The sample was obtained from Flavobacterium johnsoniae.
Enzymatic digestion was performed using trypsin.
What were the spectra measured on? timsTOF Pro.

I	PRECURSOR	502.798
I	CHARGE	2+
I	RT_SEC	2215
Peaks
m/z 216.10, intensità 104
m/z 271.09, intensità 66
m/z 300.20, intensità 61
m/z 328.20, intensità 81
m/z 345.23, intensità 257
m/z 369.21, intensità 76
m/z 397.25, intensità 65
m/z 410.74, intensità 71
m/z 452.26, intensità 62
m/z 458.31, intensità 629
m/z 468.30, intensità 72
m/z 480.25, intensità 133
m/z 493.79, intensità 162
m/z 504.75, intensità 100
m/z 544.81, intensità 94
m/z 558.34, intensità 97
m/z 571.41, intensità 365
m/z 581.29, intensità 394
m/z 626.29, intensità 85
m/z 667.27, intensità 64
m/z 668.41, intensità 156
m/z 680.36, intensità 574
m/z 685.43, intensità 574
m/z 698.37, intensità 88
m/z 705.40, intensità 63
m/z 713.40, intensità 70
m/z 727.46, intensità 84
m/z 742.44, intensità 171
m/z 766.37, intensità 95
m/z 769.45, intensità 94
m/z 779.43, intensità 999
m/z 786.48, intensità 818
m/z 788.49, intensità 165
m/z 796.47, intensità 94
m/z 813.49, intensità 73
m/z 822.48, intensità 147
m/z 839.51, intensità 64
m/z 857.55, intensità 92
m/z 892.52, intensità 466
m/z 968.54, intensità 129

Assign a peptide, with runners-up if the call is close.
FATNILAVR
Probability correct: 99%

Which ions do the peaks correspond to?
y7	786.48
y4	458.31
y6	685.43
y3	345.23
precursor-H2O²⁺	493.79
y6-NH3	668.41
y7-NH3	769.45
y3-NH3	328.20
b7-H2O	713.40
y8-H2O	839.51
Apparently also in the isolation window: IIVVTFGEK, charge 2, m/z 503.30; its peaks: y4 480.25, y5 581.29, y6 680.36, y7 779.43, y8 892.52